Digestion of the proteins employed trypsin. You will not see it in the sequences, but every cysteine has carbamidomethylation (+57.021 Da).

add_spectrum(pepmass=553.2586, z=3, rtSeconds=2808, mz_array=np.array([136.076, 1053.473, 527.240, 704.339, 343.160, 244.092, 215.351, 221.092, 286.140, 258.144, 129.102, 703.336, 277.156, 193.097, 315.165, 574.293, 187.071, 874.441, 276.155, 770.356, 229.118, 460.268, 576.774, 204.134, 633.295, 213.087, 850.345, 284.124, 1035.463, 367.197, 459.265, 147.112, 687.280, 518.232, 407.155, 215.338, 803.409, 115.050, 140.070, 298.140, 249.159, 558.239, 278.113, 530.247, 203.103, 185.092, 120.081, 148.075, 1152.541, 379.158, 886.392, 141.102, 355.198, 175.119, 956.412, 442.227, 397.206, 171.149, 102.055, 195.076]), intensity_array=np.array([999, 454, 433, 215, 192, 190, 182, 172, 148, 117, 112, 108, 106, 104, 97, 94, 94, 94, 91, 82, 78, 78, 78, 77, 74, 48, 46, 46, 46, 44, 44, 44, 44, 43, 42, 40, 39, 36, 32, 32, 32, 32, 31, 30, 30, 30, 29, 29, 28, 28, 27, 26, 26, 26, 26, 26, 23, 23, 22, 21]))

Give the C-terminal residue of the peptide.
Lysine, K.

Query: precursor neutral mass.
1656.754 Da, where the mass equals 3 times (m/z − 1.00728).

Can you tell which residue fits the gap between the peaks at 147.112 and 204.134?
Observed difference: 57.022. Matching residue: glycine (G). Residue mass: 57.021.

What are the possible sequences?
YGGEVVPADHHEYGK, probability 99%

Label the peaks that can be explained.
y(1)	147.11
y(2)	204.13
y(3)	367.20
y(5)	633.30
y(6)	770.36
y(8)	956.41
y(9)	1053.47
y(9)(2+)	527.24
y(10)	1152.54
y(10)(2+)	576.77
b(2)	221.09
b(3)	278.11
b(4)	407.16
y(1)-H2O	129.10
y(9)-H2O	1035.46
y(9)-H2O(2+)	518.23
a(2)	193.10
a(4)	379.16
internal GG	115.05
internal GE	187.07
internal EV	229.12
internal GGE	244.09
internal PAD	284.12
internal GEV	286.14
internal GGEV	343.16
internal PADHH	558.24
internal PADHHE	687.28
imm(E)	102.06
imm(Y)	136.08